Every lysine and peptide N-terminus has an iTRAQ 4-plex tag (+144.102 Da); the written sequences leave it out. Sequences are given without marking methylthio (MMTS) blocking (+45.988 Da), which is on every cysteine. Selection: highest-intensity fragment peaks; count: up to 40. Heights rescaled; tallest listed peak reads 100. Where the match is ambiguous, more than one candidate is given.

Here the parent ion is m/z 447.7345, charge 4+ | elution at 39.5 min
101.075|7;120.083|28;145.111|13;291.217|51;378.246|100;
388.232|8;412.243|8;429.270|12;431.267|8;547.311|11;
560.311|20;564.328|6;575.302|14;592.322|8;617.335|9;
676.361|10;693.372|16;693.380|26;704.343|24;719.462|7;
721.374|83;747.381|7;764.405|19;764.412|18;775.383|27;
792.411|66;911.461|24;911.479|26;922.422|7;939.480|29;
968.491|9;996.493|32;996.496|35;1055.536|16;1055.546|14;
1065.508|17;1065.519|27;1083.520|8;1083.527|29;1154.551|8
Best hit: QRYEAFGSAGQASK
Match probability: 99%
Not ruled out: n/a
Modifications: only the fixed ones; Chemical formula: C72[13C]6H122N22[15N]2O24; Monoisotopic mass: 1786.9206 Da; Bond coverage: 10 of 13; Protein match: Fructose-1,6-bisphosphate aldolase (DN052_12450, A0A2W1K0W2); Taxon: Acidithiobacillus ferrooxidans; Residues whose order the peaks leave open: Q1-R2, G10-A12
What each peak is:
| m/z | ion |
|---|---|
| 120.083 | imm. F |
| 291.217 | y1 |
| 378.246 | y2 |
| 412.243 | b2-NH3 |
| 429.270 | b2 |
| 431.267 | y3-H2O |
| 560.311 | y4-NH3 |
| 564.328 | a3 |
| 575.302 | b3-NH3 |
| 592.322 | b3 |
| 617.335 | y5-NH3 |
| 693.380 | a4 |
| 704.343 | b4-NH3 |
| 721.374 | b4 |
| 764.412 | a5 |
| 775.383 | b5-NH3 |
| 792.411 | b5 |
| 911.479 | a6 |
| 939.480 | b6 |
| 996.496 | b7 |
| 1055.536 | a8 |
| 1065.519 | b8-H2O |
| 1083.527 | b8 |
| 1154.551 | b9 |

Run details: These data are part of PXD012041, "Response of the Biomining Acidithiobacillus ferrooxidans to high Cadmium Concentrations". Source organism: Acidithiobacillus ferrooxidans ATCC 53993. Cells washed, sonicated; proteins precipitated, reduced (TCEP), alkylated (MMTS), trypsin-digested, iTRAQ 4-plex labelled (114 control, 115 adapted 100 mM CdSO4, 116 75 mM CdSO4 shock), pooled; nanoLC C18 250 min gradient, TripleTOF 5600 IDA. Sample details: strain: ATCC 53993; material: cells; itraq mix: control (114), adapted to 100 mM CdSO4 (115), 60 min shock in 75 mM CdSO4 (116). Proteolysis was carried out with trypsin. Instrument used: TripleTOF 5600.